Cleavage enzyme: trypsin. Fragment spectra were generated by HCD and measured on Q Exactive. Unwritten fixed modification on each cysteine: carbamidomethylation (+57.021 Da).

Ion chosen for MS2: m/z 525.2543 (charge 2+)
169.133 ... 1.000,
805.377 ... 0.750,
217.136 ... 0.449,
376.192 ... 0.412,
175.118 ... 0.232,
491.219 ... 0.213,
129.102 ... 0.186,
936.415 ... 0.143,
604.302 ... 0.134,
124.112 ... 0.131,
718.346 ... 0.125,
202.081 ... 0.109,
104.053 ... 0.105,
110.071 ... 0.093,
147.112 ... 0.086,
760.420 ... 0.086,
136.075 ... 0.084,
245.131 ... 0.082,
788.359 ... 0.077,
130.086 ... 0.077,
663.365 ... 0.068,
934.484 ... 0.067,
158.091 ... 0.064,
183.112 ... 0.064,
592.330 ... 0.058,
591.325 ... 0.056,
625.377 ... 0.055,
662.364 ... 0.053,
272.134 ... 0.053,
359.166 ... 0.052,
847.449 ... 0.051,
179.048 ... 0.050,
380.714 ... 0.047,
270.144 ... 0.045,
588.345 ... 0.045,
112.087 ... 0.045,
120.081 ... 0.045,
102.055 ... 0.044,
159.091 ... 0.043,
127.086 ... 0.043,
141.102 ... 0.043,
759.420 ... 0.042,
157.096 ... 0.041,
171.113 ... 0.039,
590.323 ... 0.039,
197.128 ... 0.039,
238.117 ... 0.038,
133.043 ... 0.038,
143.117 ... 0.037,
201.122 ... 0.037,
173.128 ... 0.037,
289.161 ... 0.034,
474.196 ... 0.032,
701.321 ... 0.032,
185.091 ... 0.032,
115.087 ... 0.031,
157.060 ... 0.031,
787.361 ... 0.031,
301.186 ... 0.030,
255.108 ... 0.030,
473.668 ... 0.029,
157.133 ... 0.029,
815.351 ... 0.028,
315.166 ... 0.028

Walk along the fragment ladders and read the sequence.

The neutral mass of the precursor (m/z 525.2543, 2+) is 1048.494 Da.

y ions read from the C-terminal end; the starting point is water plus a proton (19.018):
y1 175.118: +156.100 = R
y2 289.161: +114.043 = N
y3 376.192: +87.031 = S
y4 491.219: +115.027 = D
y5 604.302: +113.083 = L/I
y6 718.346: +114.044 = N
y7 805.377: +87.031 = S
y8 936.415: +131.038 = M
The last y ion falls 113.09 short of MH+, which corresponds to L/I

The matched peptide reads LMSNLDSNR and has a calculated mass of 1048.497 Da. Telling L from I takes more than these masses.

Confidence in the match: near certain
Fragment assignments:
175.118,y1
289.161,y2
376.192,y3
491.219,y4
604.302,y5
718.346,y6
805.377,y7
936.415,y8
245.131,b2
158.091,y1-NH3
272.134,y2-NH3
359.166,y3-NH3
474.196,y4-NH3
701.321,y6-NH3
787.361,y7-H2O
217.136,a2
202.081,int(SN)
315.166,int(SNL)
104.053,Imm-M
112.087,Imm-R-NH3